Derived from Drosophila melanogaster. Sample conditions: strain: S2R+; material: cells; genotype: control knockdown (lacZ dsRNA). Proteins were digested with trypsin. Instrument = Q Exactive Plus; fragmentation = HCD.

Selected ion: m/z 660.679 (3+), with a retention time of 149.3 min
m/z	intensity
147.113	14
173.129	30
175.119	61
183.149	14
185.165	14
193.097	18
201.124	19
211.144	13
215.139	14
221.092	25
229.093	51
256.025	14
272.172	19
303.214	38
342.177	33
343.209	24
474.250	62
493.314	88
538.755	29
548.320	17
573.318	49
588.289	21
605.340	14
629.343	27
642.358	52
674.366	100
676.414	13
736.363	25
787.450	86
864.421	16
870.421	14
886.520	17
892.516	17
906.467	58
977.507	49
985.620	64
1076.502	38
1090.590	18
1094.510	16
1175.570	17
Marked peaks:
  175.119 y1
  272.172 y2
  343.209 y3
  474.250 y4
  573.318 y5
  674.366 y6
  787.450 y7
  886.520 y8
  736.363 b6
  864.421 b7
  1094.510 b9
  1076.502 b9-H2O
  538.755 b9-H2O(2+)
  1175.570 b10-H2O
  588.289 b10-H2O(2+)
  215.139 a2
  173.129 internal-TV-CO
  201.124 internal-TV
Top hit: EIHQEVQETVITVMAPR (confidence 99%)
Chemical formula: C85H142N24O28S
Monoisotopic mass: 1979.0146 Da
Matched intensity: 49%
Bond coverage: 10 of 16
Protein: Fiery mountain, isoform D (fmt, M9PEH8)
Species: Drosophila melanogaster
Neutral mass: 1979.015 Da
Order taken from the database: E1-V6, E8-T9